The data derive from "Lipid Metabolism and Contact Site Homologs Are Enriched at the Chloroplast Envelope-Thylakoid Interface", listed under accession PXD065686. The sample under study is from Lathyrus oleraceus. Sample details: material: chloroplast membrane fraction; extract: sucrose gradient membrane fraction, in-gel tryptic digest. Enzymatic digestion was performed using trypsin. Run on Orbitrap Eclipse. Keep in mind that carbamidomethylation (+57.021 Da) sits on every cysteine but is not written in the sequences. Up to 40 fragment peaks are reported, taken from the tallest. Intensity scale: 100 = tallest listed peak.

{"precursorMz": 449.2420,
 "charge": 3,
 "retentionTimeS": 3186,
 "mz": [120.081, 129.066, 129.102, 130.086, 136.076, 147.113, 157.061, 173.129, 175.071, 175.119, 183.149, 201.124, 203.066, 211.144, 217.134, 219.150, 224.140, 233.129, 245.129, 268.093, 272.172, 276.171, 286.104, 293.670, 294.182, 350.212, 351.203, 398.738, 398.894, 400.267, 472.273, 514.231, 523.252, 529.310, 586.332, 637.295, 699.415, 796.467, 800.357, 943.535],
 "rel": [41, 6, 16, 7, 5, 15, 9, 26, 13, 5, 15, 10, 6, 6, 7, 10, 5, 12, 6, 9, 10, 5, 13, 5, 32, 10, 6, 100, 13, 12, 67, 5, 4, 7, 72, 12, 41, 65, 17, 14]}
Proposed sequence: N(deam)STVFPLGEKPR (prob. 0.98)
Modifications: deamidation on N1
Elemental formula: C60H96N16O19
Bonds covered: 9 of 11
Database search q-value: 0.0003
Neutral mass: 1344.704 Da
Order not fixed by the main ion series: N1-S2, T3-V4
Interpreted peaks: [(120.08, "F immonium"), (173.13, "TV-CO internal"), (175.07, "a2"), (175.12, "y1"), (183.15, "PL-CO internal"), (201.12, "TV internal"), (203.07, "b2"), (211.14, "PL internal"), (217.13, "FP-CO internal"), (245.13, "FP internal"), (272.17, "y2"), (286.10, "b3-H2O"), (293.67, "y5++"), (350.21, "y6++"), (398.74, "y7++"), (400.27, "y3"), (472.27, "y8++"), (529.31, "y4"), (586.33, "y5"), (699.42, "y6"), (796.47, "y7"), (943.54, "y8")]